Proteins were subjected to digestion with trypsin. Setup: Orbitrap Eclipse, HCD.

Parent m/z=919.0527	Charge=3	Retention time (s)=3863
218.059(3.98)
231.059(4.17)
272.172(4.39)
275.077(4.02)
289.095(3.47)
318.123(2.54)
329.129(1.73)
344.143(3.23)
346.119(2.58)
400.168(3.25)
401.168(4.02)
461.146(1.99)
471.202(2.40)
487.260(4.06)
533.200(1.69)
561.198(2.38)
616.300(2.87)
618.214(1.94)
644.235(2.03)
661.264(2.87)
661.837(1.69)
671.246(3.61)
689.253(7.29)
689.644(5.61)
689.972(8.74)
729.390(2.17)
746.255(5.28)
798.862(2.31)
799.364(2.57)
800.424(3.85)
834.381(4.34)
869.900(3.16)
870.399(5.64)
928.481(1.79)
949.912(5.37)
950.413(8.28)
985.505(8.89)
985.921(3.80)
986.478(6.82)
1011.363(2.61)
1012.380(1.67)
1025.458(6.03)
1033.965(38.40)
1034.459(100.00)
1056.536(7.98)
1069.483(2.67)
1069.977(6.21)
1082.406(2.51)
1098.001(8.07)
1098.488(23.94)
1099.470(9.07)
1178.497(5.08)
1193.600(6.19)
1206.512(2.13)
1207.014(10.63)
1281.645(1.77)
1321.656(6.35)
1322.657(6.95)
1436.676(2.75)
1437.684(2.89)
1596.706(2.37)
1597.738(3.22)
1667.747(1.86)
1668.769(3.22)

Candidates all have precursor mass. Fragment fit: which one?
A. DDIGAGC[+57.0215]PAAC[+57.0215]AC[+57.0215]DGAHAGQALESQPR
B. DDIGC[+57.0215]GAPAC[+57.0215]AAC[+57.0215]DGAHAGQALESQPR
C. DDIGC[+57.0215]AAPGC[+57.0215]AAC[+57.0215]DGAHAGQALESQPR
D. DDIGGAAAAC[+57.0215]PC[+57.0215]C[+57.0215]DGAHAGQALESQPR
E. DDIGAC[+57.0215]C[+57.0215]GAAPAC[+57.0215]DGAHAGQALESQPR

B

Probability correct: 0.99
Fragment ions: 272.172 is y2, 487.260 is y4, 616.300 is y5, 729.390 is y6, 800.424 is y7, 928.481 is y8, 985.505 is y9, 1056.536 is y10, 1193.600 is y11, 1321.656 is y13, 1436.676 is y14, 1596.706 is y15, 798.862 is y15^2, 1667.747 is y16, 834.381 is y16^2, 869.900 is y17^2, 949.912 is y18^2, 1033.965 is y20^2, 1069.483 is y21^2, 1098.001 is y22^2, 1206.512 is y24^2, 231.059 is b2, 344.143 is b3, 401.168 is b4, 561.198 is b5, 618.214 is b6, 689.253 is b7, 1025.458 is y20-NH3^2, 671.246 is b7-H2O, 533.200 is a5, 661.264 is a7, 289.095 is internal C[+57.0215]GA, 329.129 is internal PAC[+57.0215], 346.119 is internal GC[+57.0215]GA, 471.202 is internal PAC[+57.0215]AA, 799.364 is y15^2 13C, 870.399 is y17^2 13C, 950.413 is y18^2 13C, 1069.977 is y21^2 13C, 1322.657 is y13 13C, 1437.684 is y14 13C